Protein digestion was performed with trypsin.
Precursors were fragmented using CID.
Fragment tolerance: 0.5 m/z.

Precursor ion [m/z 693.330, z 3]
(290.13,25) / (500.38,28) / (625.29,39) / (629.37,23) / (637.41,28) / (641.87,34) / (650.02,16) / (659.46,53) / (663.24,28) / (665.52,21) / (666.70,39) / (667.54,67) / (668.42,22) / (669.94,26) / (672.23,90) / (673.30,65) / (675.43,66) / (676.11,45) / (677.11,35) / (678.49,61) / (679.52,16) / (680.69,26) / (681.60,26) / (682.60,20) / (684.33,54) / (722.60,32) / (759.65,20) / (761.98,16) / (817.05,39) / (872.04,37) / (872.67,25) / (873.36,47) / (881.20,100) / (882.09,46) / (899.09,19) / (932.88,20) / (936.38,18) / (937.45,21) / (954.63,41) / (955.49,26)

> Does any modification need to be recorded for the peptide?
Yes. Reportable: carbamidomethylation on the N-terminus.

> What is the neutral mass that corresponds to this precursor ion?
Neutral mass = 3 × (m/z − 1.00728) = 2076.968 Da.

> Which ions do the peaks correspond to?
y7 936.38, y10^2+ 637.41, y12^2+ 759.65, y13^2+ 817.05, y14^2+ 881.20, y15^2+ 954.63, b10^2+ 629.37, b11^2+ 722.60, a2 290.13

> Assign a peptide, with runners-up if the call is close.
  [Carbamidomethyl]-LFQDMLHSIDWMDEIK, 0.85
  another sequence or form, 0.15

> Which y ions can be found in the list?
y7, y10, y12, y13, y14 and y15.

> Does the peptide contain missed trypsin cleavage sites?
The peptide contains none.

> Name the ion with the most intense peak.
That's y14^2+ at m/z 881.20, in other words the last 14 residues (QDMLHSIDWMDEIK), charge 2+.